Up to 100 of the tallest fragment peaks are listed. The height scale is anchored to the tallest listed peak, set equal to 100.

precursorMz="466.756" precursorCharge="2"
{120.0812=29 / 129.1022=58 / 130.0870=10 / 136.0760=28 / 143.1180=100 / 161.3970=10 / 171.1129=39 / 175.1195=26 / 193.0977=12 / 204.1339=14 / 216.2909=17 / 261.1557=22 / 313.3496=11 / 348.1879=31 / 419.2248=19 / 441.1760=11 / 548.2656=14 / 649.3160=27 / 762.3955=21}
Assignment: AVLTEASGGK
Certainty: 99%
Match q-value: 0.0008 | Neutral mass: 931.497 Da | Order not shown by the fragments: A1-V2, G9-K10
Explained peaks:
y1-H2O 129.10
y1-NH3 130.09
a2 143.12
b2 171.11
y2 204.13
y3 261.16
y4 348.19
y5 419.22
y6 548.27
y7 649.32
y8 762.40

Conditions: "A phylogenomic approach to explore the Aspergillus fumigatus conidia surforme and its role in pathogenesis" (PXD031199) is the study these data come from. Experimental condition: material: conidial surface peptides (trypsin shaving); medium: potato dextrose agar. The protease here was trypsin. Acquisition instrument: Q Exactive HF.